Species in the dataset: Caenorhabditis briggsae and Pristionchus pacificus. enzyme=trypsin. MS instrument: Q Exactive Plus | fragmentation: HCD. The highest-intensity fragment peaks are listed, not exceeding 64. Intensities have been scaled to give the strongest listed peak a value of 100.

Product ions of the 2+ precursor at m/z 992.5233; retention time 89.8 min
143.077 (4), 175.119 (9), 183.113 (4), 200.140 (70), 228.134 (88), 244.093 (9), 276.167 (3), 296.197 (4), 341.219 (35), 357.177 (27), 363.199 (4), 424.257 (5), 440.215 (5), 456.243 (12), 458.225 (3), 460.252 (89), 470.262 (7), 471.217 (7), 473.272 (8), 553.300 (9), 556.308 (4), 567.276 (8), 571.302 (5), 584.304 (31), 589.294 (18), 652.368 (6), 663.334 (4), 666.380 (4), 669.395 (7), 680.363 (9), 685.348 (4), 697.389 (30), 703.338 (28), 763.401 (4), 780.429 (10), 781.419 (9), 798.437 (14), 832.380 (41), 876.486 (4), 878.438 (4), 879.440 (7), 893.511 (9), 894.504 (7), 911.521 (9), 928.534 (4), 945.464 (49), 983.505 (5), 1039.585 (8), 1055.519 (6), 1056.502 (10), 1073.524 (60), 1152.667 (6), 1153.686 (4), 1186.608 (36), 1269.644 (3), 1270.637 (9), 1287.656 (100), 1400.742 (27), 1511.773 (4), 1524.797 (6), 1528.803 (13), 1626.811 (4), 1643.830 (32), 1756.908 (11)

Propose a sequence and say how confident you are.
{"NIIDQITLQLENEPSTR": "99%"}

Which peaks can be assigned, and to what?
ion	m/z
y1	175.119
a2	200.140
b2	228.134
int. DQ	244.093
y2	276.167
b3	341.219
int. IDQ	357.177
y3	363.199
b4	456.243
int. DQIT	458.225
y4	460.252
int. IIDQ	470.262
a5	556.308
b5-17	567.276
b5	584.304
y5	589.294
a6	669.395
b6-17	680.363
b6	697.389
y6	703.338
b7-18	780.429
b7	798.437
y7	832.380
b8-18	893.511
b8	911.521
y8	945.464
b9	1039.585
y9-18	1055.519
y9-17	1056.502
y9	1073.524
b10	1152.667
y10	1186.608
y11-18	1269.644
y11-17	1270.637
y11	1287.656
y12	1400.742
y13-17	1511.773
b13	1524.797
y13	1528.803
y14-17	1626.811
y14	1643.830
y15	1756.908

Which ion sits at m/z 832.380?
The signal at m/z 832.380 is annotated y7: the last 7 residues (ENEPSTR), charge 1+.

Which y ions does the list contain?
y1, y2, y3, y4, y5, y6, y7, y8, y9, y10, y11, y12, y13, y14 and y15.

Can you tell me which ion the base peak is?
Ion y11 is the peak at m/z 1287.656: the last 11 residues (TLQLENEPSTR), charge 1+.